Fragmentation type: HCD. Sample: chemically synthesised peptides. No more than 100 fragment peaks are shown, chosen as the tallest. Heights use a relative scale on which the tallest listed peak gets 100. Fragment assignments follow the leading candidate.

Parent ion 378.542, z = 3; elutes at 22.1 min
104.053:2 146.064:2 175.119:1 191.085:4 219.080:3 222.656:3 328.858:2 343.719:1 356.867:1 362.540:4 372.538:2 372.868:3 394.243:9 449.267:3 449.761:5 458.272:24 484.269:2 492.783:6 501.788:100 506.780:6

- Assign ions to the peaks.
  [(175.119, "y1 +R"), (222.656, "y3 2+ +IR"), (343.719, "y5 2+ +LE"), (394.243, "y6 2+ +T"), (458.272, "y7 2+ +Q"), (501.788, "y8 2+ +S"), (219.080, "b2 +MS"), (449.267, "y7-H2O 2+"), (449.761, "y7-NH3 2+"), (492.783, "y8-H2O 2+"), (191.085, "a2"), (372.538, "prec-H2O 3+"), (372.868, "prec-NH3 3+"), (104.053, "imm. M")]

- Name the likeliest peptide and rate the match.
  MSQTLEIRR (secure)

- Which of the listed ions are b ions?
  b2.

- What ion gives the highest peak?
  The ion y8 2+ gives the peak at m/z 501.788; it corresponds to the last 8 residues (SQTLEIRR), charge 2+.

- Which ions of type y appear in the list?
  y1, y3, y5, y6, y7 and y8.